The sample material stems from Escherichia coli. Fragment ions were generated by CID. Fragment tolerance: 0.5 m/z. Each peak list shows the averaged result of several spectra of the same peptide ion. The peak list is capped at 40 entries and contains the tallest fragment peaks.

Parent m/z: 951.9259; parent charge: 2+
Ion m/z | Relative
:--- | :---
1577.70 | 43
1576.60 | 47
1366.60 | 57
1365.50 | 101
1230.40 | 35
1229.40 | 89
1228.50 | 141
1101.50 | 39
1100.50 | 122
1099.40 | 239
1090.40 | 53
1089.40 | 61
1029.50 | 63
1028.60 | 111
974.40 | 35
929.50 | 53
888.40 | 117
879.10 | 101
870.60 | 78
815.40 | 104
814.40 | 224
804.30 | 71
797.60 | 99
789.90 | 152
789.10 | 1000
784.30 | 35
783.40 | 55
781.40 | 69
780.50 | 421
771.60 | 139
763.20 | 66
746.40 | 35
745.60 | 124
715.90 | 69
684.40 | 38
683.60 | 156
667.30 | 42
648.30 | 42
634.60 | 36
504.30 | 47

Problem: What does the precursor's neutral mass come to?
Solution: 1901.837 Da, found by subtracting 1.00728 from the m/z and multiplying the difference by 2.

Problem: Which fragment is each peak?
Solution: 504.30 (y4) | 667.30 (y5) | 683.60 (y11++) | 789.10 (y13++) | 804.30 (b6) | 814.40 (y6) | 815.40 (y6 M+1) | 879.10 (b14++) | 929.50 (y7) | 974.40 (b8) | 1028.60 (y8) | 1029.50 (y8 M+1) | 1089.40 (b9) | 1090.40 (b9 M+1) | 1099.40 (y9) | 1100.50 (y9 M+1) | 1228.50 (y10) | 1229.40 (y10 M+1) | 1365.50 (y11) | 1366.60 (y11 M+1)

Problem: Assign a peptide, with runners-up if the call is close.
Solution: YYPNHEAVDFYGHYK - 99%

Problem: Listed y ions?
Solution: y4, y5, y6, y7, y8, y9, y10, y11 and y13.